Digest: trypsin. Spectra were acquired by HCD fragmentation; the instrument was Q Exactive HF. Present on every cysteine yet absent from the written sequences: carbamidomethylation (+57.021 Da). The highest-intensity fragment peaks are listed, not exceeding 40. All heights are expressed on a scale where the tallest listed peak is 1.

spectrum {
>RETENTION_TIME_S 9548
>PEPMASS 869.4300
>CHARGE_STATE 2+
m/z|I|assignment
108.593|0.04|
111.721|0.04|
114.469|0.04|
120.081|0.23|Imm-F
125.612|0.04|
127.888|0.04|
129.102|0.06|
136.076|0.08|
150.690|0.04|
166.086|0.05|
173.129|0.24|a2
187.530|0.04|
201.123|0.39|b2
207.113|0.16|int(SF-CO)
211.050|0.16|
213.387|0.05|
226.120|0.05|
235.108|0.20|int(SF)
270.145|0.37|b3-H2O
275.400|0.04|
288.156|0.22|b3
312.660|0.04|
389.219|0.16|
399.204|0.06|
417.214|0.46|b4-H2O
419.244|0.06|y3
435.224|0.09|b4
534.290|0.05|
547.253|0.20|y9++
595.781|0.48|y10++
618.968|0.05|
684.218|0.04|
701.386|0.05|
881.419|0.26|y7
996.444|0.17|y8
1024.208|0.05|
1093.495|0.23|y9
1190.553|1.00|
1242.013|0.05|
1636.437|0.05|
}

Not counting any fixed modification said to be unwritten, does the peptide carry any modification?
The answer is no.

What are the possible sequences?
SISFIPPDGEFELMR
Confidence: firm, 99%